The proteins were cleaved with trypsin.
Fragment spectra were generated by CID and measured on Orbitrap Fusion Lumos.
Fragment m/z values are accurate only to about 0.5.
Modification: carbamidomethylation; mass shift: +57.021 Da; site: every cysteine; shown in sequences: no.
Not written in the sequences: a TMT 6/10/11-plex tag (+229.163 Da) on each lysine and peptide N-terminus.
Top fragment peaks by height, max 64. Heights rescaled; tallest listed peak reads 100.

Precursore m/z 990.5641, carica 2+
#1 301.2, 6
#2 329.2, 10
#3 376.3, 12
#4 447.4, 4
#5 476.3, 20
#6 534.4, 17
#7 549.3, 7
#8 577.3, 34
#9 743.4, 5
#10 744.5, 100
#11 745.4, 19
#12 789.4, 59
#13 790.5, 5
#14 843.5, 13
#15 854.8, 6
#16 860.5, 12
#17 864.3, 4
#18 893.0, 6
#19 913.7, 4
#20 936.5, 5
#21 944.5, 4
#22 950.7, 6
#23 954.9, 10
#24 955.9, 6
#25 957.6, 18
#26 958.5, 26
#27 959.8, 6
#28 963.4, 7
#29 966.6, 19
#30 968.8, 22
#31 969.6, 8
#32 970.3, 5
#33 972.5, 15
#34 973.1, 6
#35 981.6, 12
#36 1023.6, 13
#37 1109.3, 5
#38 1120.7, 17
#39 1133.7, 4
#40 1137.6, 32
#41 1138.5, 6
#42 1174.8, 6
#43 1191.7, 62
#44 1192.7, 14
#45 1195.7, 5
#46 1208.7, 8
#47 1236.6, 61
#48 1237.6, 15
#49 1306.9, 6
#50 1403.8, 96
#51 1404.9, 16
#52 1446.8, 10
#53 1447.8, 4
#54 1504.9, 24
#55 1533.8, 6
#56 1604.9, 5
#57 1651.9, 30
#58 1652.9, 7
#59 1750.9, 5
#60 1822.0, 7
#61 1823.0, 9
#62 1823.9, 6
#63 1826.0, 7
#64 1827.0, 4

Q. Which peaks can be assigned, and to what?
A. 376.3 y1+ +K | 447.4 y2+ +A | 534.4 y3+ +S | 744.5 y5+ +PL | 843.5 y6+ +V | 957.6 y7+ +N | 1120.7 y8+ +Y | 1191.7 y9+ +A | 1306.9 y10+ +D | 1403.8 y11+ +P | 1504.9 y12+ +T | 1651.9 y13+ +F | 329.2 b1+ +V | 476.3 b2+ +F | 577.3 b3+ +T | 789.4 b5+ +PD | 860.5 b6+ +A | 1023.6 b7+ +Y | 1137.6 b8+ +N | 1236.6 b9+ +V | 1446.8 b11+ +PL | 1533.8 b12+ +S | 1604.9 b13+ +A | 1174.8 y9-NH3+ | 301.2 a1+ | 549.3 a3+ | 1208.7 a9+ | 981.6 precursor-H2O++ | 745.4 y5+ isotope | 790.5 b5+ isotope | 1138.5 b8+ isotope | 1192.7 y9+ isotope | 1237.6 b9+ isotope | 1404.9 y11+ isotope | 1447.8 b11+ isotope | 1652.9 y13+ isotope

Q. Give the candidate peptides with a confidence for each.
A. VFTPDAYNVPLSAK (near certain, 99%)

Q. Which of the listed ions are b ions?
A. b1, b2, b3, b5, b6, b7, b8, b9, b11, b12 and b13.

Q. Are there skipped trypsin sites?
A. No.

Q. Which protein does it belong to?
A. Myosin-binding protein C, slow-type (Mybpc1, A0A571BEN1), residues 489 to 502.